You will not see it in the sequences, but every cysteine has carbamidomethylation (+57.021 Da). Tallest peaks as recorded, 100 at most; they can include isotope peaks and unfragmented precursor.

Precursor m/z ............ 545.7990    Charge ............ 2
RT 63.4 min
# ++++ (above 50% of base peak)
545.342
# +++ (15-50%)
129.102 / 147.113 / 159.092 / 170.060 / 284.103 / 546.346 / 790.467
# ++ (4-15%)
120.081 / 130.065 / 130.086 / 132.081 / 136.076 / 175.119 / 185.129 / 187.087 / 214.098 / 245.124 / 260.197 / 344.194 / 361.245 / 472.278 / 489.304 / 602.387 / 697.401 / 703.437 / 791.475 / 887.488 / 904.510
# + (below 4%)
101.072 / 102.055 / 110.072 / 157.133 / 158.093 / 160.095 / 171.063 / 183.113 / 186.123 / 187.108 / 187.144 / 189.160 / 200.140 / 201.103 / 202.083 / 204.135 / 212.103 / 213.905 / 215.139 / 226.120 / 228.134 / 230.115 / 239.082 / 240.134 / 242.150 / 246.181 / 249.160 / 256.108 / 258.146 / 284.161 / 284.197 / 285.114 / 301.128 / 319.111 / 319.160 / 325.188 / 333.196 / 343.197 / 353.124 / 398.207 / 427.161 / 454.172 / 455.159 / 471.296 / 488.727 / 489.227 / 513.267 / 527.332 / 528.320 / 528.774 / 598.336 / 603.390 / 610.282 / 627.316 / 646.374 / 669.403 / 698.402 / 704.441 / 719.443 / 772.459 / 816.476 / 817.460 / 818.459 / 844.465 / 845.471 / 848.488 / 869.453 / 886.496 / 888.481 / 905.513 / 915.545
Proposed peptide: WNSTLQTLK 0.99
Mods: none
Precursor mass error: +1.5 ppm
Matched intensity: 41%
Cleavages seen: 8 of 8
Organism: Helicobacter cinaedi
Precursor neutral mass: 1089.583 Da
Order taken from the database: none
Peak identities: immonium Q = 101.072, y1-H2O = 129.102, y1-NH3 = 130.086, y1 = 147.113, immonium W = 159.092, immonium W isotope = 160.095, internal-TL-CO = 187.144, internal-NS = 202.083, internal-QT-H2O = 212.103, internal-TL = 215.139, internal-QT = 230.115, internal-LQ = 242.150, y2 = 260.197, b2-NH3 = 284.103, b2 = 301.128, internal-TLQ-H2O = 325.188, internal-TLQ = 343.197, y3 = 361.245, y4-H2O = 471.296, y4-NH3 = 472.278, y4 = 489.304, y5 = 602.387, y5 isotope = 603.390, y6 = 703.437, y6 isotope = 704.441, y7-H2O = 772.459, y7 = 790.467, y7 isotope = 791.475, y8-H2O = 886.496, y8-NH3 = 887.488, y8 = 904.510, y8 isotope = 905.513

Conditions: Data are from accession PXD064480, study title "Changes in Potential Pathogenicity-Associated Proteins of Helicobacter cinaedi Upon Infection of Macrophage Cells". The biological source of the sample is Helicobacter cinaedi CCUG 18818 = ATCC BAA-847. Sample conditions: strain: ATCC BAA-847. Protease: trypsin. Tandem mass spectra were obtained on Q Exactive HF.